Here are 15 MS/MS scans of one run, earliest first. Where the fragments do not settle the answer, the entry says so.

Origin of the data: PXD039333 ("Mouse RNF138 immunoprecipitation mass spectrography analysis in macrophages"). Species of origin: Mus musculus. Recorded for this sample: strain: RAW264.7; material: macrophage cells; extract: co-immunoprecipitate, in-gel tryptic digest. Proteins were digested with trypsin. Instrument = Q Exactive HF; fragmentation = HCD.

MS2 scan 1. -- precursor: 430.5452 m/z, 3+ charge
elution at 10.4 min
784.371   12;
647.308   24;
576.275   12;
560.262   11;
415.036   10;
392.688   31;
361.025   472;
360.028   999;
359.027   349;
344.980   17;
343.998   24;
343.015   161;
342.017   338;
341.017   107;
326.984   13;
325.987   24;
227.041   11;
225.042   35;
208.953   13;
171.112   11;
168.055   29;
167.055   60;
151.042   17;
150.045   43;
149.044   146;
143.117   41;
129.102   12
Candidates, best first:
- AVATYHANTE(cam)R, very low, 35%
Fragment ions:
  143.12 a2
  171.11 b2
  392.69 y6++
  560.26 y9++
  576.28 y4
  647.31 y5
  784.37 y6

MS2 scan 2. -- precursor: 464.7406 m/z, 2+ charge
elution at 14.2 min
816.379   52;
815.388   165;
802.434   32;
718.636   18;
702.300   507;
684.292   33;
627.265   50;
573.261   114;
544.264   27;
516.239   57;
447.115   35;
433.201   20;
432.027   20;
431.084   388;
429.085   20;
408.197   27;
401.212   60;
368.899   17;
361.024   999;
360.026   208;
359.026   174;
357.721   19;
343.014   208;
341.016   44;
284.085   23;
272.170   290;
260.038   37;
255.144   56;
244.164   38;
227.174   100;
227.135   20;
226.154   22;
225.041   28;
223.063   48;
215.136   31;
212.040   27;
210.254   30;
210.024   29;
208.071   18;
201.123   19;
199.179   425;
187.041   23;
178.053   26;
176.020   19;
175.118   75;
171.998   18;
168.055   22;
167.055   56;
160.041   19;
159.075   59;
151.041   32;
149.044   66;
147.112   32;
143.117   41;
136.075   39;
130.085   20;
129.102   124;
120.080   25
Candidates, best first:
- LLED(cam)EPR, low, 40%
- LLE(cam)DEPR, very low, 35%
Same sequence; the site is what is uncertain.
Fragment ions (first sequence):
  175.12 y1
  199.18 a2
  227.17 b2
  255.14 y2-NH3
  272.17 y2
  401.21 y3
  408.20 y6++
  573.26 y4
  684.29 y5-H2O
  702.30 y5
  815.39 y6

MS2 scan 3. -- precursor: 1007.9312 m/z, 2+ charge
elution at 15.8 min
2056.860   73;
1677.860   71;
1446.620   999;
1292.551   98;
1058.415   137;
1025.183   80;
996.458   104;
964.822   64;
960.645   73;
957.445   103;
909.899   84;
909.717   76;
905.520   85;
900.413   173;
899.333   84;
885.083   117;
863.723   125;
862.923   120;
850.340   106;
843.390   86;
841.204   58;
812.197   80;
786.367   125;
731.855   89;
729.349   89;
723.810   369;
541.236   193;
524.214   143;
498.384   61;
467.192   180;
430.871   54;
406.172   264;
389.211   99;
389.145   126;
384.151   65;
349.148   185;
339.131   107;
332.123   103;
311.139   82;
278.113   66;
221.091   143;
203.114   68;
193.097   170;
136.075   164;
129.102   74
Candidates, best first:
- GYQGYPGGD(cam)YGGGPQDGGAGK, very low, 35%
- GYQGYPGGDYGGGPQD(cam)GGAGK, very low, 35%
Same sequence; the site is what is uncertain.
Fragment ions (first sequence):
  129.10 y1-H2O
  136.08 immonium Y
  193.10 a2
  221.09 b2
  278.11 internal-YGG
  332.12 b3-NH3
  349.15 b3
  384.15 internal-PGGD(cam)
  389.15 b4-NH3
  389.21 y5
  406.17 b4
  723.81 y16++
  729.35 y8
  786.37 y9
  843.39 y10
  900.41 y11
  1292.55 y14
  1446.62 y16

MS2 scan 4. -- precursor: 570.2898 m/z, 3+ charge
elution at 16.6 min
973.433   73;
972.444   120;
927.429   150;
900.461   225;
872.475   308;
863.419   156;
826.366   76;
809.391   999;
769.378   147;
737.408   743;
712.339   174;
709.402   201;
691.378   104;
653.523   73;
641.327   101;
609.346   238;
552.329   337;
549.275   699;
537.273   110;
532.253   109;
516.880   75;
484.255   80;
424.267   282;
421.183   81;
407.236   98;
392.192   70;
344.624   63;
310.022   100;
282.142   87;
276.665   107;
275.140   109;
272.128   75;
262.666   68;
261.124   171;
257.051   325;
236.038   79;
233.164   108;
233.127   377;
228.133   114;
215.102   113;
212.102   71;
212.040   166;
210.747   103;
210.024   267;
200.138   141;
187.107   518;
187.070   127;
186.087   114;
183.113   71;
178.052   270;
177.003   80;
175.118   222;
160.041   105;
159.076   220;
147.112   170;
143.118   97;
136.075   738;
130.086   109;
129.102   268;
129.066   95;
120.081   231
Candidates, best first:
- (cam)-RPIQGQYPYPYNR, medium, 70%
Fragment ions:
  136.08 immonium Y
  175.12 y1
  186.09 internal-QG
  233.13 internal-YP-CO
  261.12 internal-YP
  275.14 y4++
  276.67 b4++
  407.24 b3-NH3
  424.27 b3
  532.25 y4-NH3
  549.28 y4
  552.33 b4
  609.35 b5
  709.40 a6
  712.34 y5
  737.41 b6
  809.39 y6
  872.48 a7
  900.46 b7
  972.44 y7

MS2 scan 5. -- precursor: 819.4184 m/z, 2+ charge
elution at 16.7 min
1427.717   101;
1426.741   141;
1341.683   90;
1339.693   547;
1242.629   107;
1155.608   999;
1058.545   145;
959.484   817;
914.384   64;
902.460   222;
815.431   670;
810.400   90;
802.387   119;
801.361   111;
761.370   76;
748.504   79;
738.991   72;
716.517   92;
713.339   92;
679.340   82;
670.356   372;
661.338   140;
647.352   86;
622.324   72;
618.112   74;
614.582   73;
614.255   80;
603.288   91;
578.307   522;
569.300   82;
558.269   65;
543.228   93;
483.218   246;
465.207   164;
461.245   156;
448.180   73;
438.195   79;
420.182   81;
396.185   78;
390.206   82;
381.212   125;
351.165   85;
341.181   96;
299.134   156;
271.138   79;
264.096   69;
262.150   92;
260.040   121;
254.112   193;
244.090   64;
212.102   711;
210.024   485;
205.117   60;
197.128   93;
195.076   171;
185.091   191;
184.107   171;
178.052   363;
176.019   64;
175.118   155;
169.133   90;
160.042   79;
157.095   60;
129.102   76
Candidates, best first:
- (cam)-GPSPSPVGSPASVAQSR, low, 55%
Fragment ions:
  129.10 internal-VG-CO
  157.10 internal-VG
  169.13 internal-PV-CO
  175.12 y1
  184.11 a2
  185.09 internal-PS
  197.13 internal-PV
  212.10 b2
  262.15 y2
  271.14 a3
  299.13 b3
  341.18 internal-SPVG
  381.21 internal-PSPV
  390.21 y3
  396.19 b4
  461.25 y4
  465.21 b5-H2O
  483.22 b5
  569.30 y12-H2O++
  578.31 y12++
  647.35 y6
  661.34 b7-H2O
  670.36 y14++
  679.34 b7
  810.40 p-H2O++
  815.43 y8
  902.46 y9
  959.48 y10
  1058.55 y11
  1155.61 y12
  1242.63 y13
  1339.69 y14
  1426.74 y15

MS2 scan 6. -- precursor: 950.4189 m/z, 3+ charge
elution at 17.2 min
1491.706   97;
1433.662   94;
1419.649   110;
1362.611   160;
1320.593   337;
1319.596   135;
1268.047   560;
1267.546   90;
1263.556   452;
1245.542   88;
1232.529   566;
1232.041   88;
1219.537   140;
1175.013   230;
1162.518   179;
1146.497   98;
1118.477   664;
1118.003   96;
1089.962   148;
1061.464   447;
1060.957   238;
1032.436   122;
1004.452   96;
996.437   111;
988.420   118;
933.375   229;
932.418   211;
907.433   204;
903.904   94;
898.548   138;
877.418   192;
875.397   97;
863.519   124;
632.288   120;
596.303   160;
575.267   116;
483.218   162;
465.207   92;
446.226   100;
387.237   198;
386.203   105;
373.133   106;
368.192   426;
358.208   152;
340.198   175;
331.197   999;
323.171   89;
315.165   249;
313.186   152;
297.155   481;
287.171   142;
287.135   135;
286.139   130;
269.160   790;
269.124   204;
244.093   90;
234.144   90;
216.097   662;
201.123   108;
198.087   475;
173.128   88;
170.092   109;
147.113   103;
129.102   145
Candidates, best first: unidentified

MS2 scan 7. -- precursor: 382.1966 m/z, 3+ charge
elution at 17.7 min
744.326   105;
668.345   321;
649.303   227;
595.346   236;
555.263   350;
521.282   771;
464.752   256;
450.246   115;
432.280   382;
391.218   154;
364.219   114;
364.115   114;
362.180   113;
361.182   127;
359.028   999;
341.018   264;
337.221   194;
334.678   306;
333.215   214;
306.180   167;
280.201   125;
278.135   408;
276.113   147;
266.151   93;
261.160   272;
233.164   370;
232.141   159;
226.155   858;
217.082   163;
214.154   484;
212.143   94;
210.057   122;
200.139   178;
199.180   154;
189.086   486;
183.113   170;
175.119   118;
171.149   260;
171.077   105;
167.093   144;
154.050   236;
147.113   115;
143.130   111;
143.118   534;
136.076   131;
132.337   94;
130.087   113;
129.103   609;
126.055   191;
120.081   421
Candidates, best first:
- SEFLLH(cam)EGR, medium, 75%
Fragment ions:
  120.08 immonium F
  175.12 y1
  189.09 a2
  217.08 b2
  232.14 y2
  278.14 y4++
  334.68 y5++
  361.18 y3
  391.22 y6++
  464.75 y7++
  555.26 y4
  668.35 y5

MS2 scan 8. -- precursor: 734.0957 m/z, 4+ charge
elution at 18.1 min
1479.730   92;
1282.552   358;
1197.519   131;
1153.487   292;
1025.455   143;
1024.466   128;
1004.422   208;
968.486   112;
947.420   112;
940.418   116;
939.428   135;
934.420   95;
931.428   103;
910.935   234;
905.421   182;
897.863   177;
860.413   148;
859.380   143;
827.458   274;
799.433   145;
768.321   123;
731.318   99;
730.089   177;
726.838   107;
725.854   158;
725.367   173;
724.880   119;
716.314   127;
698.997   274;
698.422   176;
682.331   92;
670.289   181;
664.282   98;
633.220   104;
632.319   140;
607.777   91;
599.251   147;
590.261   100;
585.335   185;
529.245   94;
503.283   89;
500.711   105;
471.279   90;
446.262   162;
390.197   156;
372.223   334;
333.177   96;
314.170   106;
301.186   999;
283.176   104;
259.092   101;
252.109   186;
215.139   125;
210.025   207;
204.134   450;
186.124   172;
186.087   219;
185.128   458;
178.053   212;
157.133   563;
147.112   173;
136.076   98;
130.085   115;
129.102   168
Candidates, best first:
- NHKEEM(ox)SQLTGQNSGDVNVEINVAPGK with a sodium ion in place of a proton (+21.982 Da); the site is not settled, fairly high, 90%
Fragment ions:
  129.10 y1-H2O
  130.09 y1-NH3
  147.11 y1
  186.12 y2-H2O
  204.13 y2
  252.11 b2
  283.18 y3-H2O
  301.19 y3
  372.22 y4
  500.71 b8++
  585.34 y6
  607.78 b10++
  698.42 y7
  827.46 y8
  860.41 y17++
  897.86 b16++
  910.94 y18++
  1004.42 b18++
  1197.52 b10-NH3

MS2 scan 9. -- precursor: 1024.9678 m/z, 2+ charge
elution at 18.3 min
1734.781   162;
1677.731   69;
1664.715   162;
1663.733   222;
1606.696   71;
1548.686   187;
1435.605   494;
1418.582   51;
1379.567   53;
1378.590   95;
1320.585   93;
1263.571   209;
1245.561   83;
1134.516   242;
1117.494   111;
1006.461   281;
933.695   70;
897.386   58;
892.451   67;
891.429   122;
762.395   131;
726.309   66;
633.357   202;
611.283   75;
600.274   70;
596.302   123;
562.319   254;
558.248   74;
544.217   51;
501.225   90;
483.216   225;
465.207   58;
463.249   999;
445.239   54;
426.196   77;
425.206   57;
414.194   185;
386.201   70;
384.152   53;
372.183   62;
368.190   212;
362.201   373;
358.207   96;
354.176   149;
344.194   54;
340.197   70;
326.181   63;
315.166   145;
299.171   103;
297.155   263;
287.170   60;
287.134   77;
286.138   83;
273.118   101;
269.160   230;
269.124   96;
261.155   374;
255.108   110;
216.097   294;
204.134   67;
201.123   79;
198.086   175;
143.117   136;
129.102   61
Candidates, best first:
- GGTVADLD(cam)EQDEEAVTTGGK, low, 60%
- GGTVADLDE(cam)QDEEAVTTGGK, very low, 10%
Same sequence; the site is what is uncertain.
Fragment ions (first sequence):
  129.10 y1-H2O
  198.09 b3-H2O
  201.12 internal-TV
  204.13 y2
  216.10 b3
  261.16 y3
  286.14 internal-LD(cam)
  287.17 a4
  297.16 b4-H2O
  315.17 b4
  344.19 y4-H2O
  358.21 a5
  362.20 y4
  368.19 b5-H2O
  386.20 b5
  445.24 y5-H2O
  463.25 y5
  483.22 b6-H2O
  501.23 b6
  562.32 y6
  596.30 b7-H2O
  633.36 y7
  762.40 y8
  891.43 y9
  897.39 b9-H2O
  1006.46 y10
  1117.49 y11-NH3
  1134.52 y11
  1245.56 y12-H2O
  1263.57 y12
  1418.58 y13-NH3
  1435.61 y13
  1548.69 y14
  1663.73 y15
  1734.78 y16

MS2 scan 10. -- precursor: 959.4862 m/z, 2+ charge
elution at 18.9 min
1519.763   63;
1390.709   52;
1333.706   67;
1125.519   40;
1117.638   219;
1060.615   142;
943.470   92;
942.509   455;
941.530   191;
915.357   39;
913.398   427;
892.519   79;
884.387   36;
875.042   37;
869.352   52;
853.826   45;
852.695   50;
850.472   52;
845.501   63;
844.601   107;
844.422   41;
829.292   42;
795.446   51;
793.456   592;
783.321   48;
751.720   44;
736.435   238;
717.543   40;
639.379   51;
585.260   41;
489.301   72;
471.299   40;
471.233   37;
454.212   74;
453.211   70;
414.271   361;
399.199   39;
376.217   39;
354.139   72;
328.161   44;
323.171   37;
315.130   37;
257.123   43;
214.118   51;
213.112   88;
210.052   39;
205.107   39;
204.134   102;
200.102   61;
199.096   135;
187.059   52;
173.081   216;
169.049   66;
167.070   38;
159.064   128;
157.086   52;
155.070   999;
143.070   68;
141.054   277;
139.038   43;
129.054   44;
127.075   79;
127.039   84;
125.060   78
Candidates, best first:
- AAAGQE(cam)SEGPAVGPPQPLGK, medium, 65%
- (cam)-AAAGQESEGPAVGPPQPLGK, very low, 5%
Same sequence; the site is what is uncertain.
Fragment ions (first sequence):
  200.10 internal-AAG
  204.13 y2
  214.12 b3
  257.12 internal-AGQ
  323.17 internal-PPQ
  328.16 internal-AAGQ
  399.20 b5
  414.27 y4
  585.26 b6
  639.38 y6
  736.44 y7
  783.32 b8-H2O
  793.46 y8
  844.42 y17-NH3++
  892.52 y9
  1060.62 y11
  1117.64 y12
  1125.52 b12
  1333.71 y14
  1519.76 y15

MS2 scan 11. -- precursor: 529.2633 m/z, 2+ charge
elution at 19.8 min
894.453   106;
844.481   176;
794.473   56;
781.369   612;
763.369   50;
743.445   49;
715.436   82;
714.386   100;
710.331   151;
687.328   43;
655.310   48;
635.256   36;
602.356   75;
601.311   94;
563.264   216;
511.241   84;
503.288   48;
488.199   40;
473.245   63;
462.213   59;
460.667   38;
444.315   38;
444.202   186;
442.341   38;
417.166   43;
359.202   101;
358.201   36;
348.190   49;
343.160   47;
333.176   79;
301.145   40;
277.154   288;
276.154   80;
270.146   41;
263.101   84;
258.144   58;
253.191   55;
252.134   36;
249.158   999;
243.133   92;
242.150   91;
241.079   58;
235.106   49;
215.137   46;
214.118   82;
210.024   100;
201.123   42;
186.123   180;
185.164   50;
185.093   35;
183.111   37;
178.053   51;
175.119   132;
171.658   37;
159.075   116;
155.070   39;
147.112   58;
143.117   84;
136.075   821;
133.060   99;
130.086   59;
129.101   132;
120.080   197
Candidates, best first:
- YLAFTE(cam)EK, medium, 70%
Fragment ions:
  120.08 immonium F
  129.10 y1-H2O
  130.09 y1-NH3
  136.08 immonium Y
  147.11 y1
  249.16 a2
  258.14 y2-H2O
  276.15 y2
  277.15 b2
  348.19 b3
  444.20 y3-H2O
  462.21 y3
  563.26 y4
  710.33 y5
  781.37 y6
  894.45 y7

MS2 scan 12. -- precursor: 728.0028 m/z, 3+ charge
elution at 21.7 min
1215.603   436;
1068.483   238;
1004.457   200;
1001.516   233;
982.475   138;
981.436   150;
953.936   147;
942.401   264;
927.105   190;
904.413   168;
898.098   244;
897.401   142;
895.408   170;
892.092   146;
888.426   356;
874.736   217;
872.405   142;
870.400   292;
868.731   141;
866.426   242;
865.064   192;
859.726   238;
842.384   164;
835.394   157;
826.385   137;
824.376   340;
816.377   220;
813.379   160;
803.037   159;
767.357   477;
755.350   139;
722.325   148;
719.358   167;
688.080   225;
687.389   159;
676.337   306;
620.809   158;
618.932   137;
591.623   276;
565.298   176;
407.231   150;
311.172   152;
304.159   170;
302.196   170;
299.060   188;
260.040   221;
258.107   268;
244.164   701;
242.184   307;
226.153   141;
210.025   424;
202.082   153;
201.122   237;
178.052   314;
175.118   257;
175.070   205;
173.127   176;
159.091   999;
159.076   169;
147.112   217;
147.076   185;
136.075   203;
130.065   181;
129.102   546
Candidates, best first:
- SSTVSVH(cam)DPFSDVSDSAYPK, very low, 35%
- SSTVSVHD(cam)PFSDVSDSAYPK, very low, 35%
Same sequence; the site is what is uncertain.
Fragment ions (first sequence):
  129.10 y1-H2O
  136.08 immonium Y
  147.08 a2
  147.11 y1
  175.07 b2
  226.15 y2-H2O
  244.16 y2
  258.11 b3-H2O
  407.23 y3
  565.30 y5
  722.33 p-NH3+++
  767.36 y7
  866.43 y8
  870.40 b8
  895.41 y16-H2O++
  904.41 y16++
  953.94 y17++
  981.44 y9
  1004.46 y18++
  1068.48 y10

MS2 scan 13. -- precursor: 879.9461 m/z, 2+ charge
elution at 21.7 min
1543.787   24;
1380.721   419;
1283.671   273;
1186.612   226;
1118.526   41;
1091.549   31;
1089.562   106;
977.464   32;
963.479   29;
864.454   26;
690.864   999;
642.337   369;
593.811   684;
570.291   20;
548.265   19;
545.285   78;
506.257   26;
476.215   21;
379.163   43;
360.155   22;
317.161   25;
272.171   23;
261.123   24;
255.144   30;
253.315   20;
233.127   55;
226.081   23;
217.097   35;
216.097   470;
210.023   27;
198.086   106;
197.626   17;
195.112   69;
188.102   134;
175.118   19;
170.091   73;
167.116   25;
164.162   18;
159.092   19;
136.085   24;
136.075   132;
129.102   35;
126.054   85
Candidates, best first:
- (cam)-SAYPPPPQAYALSSPR, medium, 70%
Fragment ions:
  136.08 immonium Y
  167.12 internal-PP-CO
  175.12 y1
  188.10 a2
  195.11 internal-PP
  198.09 b2-H2O
  216.10 b2
  233.13 internal-YP-CO
  255.14 y2-NH3
  261.12 internal-YP
  272.17 y2
  379.16 b3
  476.22 b4
  545.29 y10++
  593.81 y11++
  642.34 y12++
  690.86 y13++
  864.45 y8
  1089.56 y10
  1186.61 y11
  1283.67 y12
  1380.72 y13
  1543.79 y14

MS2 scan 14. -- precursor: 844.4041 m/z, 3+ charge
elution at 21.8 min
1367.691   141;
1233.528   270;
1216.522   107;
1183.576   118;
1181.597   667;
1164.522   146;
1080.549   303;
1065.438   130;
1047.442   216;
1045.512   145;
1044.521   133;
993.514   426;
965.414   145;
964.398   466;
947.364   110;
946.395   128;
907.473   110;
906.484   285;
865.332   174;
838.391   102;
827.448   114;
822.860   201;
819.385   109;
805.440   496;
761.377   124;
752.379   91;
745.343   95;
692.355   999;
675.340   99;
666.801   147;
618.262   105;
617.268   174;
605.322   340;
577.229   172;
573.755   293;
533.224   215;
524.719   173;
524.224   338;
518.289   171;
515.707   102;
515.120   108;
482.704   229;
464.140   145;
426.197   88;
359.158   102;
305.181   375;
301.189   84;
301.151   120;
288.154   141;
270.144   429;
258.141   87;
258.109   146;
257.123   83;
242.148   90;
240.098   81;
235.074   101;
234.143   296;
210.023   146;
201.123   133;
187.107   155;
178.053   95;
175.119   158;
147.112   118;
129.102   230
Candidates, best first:
- M(ox)SGD(cam)LSSNVTVSVTSSTISSNVASK, low, 40%
Fragment ions:
  129.10 y1-H2O
  147.11 y1
  187.11 internal-VS
  201.12 internal-LS
  234.14 y2
  235.07 b2
  288.15 y3-NH3
  301.15 internal-SNV
  305.18 y3
  464.14 b4
  518.29 y5
  577.23 b5
  605.32 y6
  692.36 y7
  805.44 y8
  865.33 b8
  906.48 y9
  946.40 b9-H2O
  947.36 b9-NH3
  964.40 b9
  993.51 y10
  1047.44 b10-H2O
  1065.44 b10
  1080.55 y11
  1164.52 b11
  1181.60 y12
  1183.58 y24-H2O++
  1233.53 b12-H2O
  1367.69 y14

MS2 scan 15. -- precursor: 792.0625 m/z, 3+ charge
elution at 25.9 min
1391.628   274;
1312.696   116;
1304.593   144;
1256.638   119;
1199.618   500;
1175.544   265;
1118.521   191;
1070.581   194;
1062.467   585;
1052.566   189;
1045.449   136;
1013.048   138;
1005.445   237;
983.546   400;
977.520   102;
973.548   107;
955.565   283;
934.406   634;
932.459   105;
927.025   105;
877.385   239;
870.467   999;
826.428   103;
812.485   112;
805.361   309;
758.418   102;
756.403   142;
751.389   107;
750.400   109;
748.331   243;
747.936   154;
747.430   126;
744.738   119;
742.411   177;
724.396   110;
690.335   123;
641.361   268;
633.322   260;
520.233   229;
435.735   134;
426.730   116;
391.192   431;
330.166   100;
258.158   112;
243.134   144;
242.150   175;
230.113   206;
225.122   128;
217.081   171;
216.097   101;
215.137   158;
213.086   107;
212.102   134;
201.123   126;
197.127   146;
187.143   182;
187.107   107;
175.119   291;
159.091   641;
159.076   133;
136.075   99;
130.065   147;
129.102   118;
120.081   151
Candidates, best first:
- IRELETQISELQED(cam)LESER, low, 55%
- IRELETQISELQE(cam)DLESER, very low, 15%
Same sequence; the site is what is uncertain.
Fragment ions (first sequence):
  175.12 y1
  201.12 internal-IS
  212.10 internal-TQ-H2O
  215.14 internal-EL-CO
  217.08 internal-SE
  225.12 internal-EL-H2O
  230.11 internal-TQ
  242.15 internal-QI
  243.13 internal-EL
  330.17 internal-ISE
  391.19 y3
  426.73 b7-H2O++
  435.74 b7++
  520.23 y4
  633.32 y5
  641.36 b5
  724.40 b6-H2O
  742.41 b6
  805.36 y6
  870.47 b7
  934.41 y7
  983.55 b8
  1045.45 y8-NH3
  1052.57 b9-H2O
  1062.47 y8
  1070.58 b9
  1175.54 y9
  1199.62 b10
  1304.59 y10
  1312.70 b11
  1391.63 y11